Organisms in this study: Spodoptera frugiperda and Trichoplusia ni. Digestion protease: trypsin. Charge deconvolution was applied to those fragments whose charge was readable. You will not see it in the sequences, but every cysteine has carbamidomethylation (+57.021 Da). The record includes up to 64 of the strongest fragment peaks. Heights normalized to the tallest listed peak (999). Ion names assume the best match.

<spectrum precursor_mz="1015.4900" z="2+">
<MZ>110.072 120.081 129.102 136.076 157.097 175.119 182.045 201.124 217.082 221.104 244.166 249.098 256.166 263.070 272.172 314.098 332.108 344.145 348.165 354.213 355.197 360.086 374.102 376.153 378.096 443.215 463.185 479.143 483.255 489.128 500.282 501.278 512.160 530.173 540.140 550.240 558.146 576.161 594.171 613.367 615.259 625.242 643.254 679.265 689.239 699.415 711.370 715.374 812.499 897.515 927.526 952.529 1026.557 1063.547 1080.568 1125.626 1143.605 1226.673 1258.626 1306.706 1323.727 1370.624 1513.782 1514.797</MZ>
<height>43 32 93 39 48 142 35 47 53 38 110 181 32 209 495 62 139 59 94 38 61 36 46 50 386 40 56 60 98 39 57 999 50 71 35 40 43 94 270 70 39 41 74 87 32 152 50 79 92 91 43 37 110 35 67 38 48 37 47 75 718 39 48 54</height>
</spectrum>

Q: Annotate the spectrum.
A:
ion	m/z
y2 +PK	244.166
y4 +QQ	500.282
y5 +L	613.367
y8 +GNL	897.515
y9 +E	1026.557
y10 +V	1125.626
y11 +T	1226.673
y12 +P	1323.727
b2 +SE	217.082
b3 +D	332.108
b4 +M[Oxidation]	479.143
b5 +D	594.171
y1-H2O	129.102
y3-H2O	354.213
y3-NH3	355.197
y4-NH3	483.255
y12-NH3	1306.706
b3-H2O	314.098
b5-CH4SO	530.173
b5-H2O	576.161
b6-CH4SO	643.254
b6-H2O	689.239
internal M[Oxidation]DI	376.153
internal DM[Oxidation]D	378.096

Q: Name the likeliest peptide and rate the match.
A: SEDM[Oxidation]DIPTVEGNLLQQPK (prob. 0.99)

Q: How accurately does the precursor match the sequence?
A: The deviation from the calculated m/z of 1015.4910 is -1.0 ppm.

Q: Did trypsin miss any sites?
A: Missed cleavages: none.